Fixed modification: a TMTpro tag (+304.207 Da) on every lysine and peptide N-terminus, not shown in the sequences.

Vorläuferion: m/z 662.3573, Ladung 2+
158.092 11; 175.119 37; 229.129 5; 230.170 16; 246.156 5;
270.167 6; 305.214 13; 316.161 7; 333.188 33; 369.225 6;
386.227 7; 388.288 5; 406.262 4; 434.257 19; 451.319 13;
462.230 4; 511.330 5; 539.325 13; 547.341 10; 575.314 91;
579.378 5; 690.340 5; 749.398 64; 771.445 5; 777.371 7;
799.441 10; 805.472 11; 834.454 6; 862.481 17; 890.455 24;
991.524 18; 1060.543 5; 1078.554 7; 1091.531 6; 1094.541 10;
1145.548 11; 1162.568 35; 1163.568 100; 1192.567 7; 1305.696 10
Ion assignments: y1-NH3 at 158.09 | y1 at 175.12 | y2-NH3 at 229.13 | y2 at 246.16 | cleaved tag at 305.21 | y3-NH3 at 316.16 | y3 at 333.19 | a1 at 406.26 | b1 at 434.26 | y4 at 462.23 | b2 at 547.34 | y5 at 575.31 | y6 at 690.34 | b4 at 749.40 | y7 at 777.37 | b5 at 862.48 | y8 at 890.46 | b6 at 991.52 | b7-H2O at 1060.54 | b7 at 1078.55
Proposed sequence: ELSDLESAR (0.99)
Modified residues: only the fixed ones; Chemical formula: C49[13C]7H95N13[15N]2O21; Theoretical neutral mass: 1322.7002 Da; Error: -0.2 ppm; Backbone bonds with an ion: 8 of 8; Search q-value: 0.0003; From protein: Multifunctional protein CAD (Cad, B2RQC6); Residues: 1067-1075; Neutral mass: 1322.700 Da; Order not fixed by the main ion series: none

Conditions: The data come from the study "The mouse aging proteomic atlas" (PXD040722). Biological source: Mus musculus. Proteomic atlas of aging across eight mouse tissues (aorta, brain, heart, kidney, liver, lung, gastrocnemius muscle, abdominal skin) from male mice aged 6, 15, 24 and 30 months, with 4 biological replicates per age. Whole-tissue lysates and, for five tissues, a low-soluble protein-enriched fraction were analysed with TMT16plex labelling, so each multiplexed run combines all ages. Sample conditions: strain: C57BL/6J; genotype: wild type; mixed in run: ages 6, 15, 24 and 30 months. For digestion, trypsin was used. The data come from Orbitrap Fusion Lumos.